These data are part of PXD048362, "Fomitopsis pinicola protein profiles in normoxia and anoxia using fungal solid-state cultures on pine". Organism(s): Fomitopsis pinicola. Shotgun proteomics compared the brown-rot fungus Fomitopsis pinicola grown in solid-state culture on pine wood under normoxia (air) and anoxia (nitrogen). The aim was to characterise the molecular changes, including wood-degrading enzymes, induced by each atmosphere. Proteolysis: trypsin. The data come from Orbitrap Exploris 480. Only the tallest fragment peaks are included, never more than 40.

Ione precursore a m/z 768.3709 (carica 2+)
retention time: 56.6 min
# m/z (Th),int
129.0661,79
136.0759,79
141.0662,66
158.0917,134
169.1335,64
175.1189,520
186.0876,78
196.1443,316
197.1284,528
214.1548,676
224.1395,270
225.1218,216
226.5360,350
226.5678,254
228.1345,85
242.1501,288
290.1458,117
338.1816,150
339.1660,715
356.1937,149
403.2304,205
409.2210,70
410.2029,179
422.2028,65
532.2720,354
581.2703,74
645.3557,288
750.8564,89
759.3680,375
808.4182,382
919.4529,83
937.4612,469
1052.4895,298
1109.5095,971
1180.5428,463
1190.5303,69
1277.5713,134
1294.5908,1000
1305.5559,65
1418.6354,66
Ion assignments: 175.1189 is y1 +R, 290.1458 is y2 +D, 403.2304 is y3 +L, 532.2720 is y4 +E, 645.3557 is y5 +I, 808.4182 is y6 +Y, 937.4612 is y7 +E, 1052.4895 is y8 +D, 1109.5095 is y9 +G, 1180.5428 is y10 +A, 1294.5908 is y11 +N, 242.1501 is b2 +QL, 356.1937 is b3 +N, 158.0917 is y1-NH3, 919.4529 is y7-H2O, 1277.5713 is y11-NH3, 224.1395 is b2-H2O, 225.1218 is b2-NH3, 338.1816 is b3-H2O, 339.1660 is b3-NH3, 409.2210 is b4-H2O, 410.2029 is b4-NH3, 581.2703 is b6-H2O, 214.1548 is a2, 759.3680 is parent-H2O++, 129.0661 is internal AG, 186.0876 is internal NA, 228.1345 is internal LN, 136.0759 is imm(Y)
Best match: QLNAGDEYIELDR
Match confidence: firm
Other contenders: none
Modified residues: none; Theoretical neutral mass: 1534.7264 Da; Matched intensity: 82%; Measured neutral mass: 1534.727 Da; Order not shown by the fragments: Q1-L2